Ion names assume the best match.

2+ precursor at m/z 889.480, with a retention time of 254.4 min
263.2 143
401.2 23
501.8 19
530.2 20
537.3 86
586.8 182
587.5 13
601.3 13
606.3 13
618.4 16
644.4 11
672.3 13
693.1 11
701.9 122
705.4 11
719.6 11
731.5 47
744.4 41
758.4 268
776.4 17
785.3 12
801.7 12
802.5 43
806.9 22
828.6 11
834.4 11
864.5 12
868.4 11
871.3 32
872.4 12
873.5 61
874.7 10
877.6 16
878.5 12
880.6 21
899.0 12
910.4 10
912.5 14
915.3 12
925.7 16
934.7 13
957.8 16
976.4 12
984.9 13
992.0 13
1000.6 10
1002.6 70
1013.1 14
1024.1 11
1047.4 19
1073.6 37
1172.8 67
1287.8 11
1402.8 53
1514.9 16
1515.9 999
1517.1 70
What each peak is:
263.2 y(2) +PF
606.3 y(5) +DDI
705.4 y(6) +V
731.5 b(4)
802.5 b(5) +A
873.5 b(6) +A
1002.6 b(7) +E
1073.6 b(8) +A
1172.8 b(9) +V
1515.9 b(12) +DDI
758.4 y(7)-18
701.9 y(13)-18^2+ or b(11)^2+
880.6 prec-18^2+
874.7 b(6) 13C
1517.1 b(12) 13C
Suggested sequence: (+229.16)-QFLLAAEAVDDIPF
ID confidence: 99%
Molecular formula: C81[13C]4H129N16[15N]O24
Calculated mass: 1776.9501 Da
Explained intensity: 69%
Measured neutral mass: 1776.945 Da

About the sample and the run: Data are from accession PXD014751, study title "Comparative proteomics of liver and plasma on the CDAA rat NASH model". The specimen is from Rattus norvegicus. Recorded for this sample: strain: Han Wistar (RjHan:WI); time: 12 weeks on diet; diet: CDAA and CSAA animals mixed in one TMT plex. Cleaved with trypsin. Acquisition details: instrument Orbitrap Fusion Lumos, fragmentation CID. Fragment tolerance: 0.5 m/z.